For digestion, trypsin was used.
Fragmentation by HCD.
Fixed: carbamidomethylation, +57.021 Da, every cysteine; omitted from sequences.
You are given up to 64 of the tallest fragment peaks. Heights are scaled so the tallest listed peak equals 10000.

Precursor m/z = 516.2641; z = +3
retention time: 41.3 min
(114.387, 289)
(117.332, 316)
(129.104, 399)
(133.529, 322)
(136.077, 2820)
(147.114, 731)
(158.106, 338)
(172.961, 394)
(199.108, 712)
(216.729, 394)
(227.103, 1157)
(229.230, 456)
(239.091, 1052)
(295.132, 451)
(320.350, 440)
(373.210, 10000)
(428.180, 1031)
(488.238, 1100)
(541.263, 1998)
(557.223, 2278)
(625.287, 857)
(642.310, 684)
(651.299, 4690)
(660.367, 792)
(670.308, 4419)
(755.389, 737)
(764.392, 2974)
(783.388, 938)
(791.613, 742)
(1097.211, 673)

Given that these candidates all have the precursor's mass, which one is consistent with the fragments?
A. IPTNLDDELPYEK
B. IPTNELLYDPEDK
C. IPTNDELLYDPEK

C, sequence IPTNDELLYDPEK.

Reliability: secure, 99%
Ions assigned: 129.104 is y1-H2O | 136.077 is Imm-Y | 147.114 is y1 | 199.108 is int(PT) | 227.103 is int(PE) | 373.210 is y3 | 428.180 is int(PTND) | 488.238 is y4 | 541.263 is b5 | 557.223 is int(PTNDE) | 642.310 is a6 | 651.299 is y5 | 670.308 is b6 | 764.392 is y6 | 783.388 is b7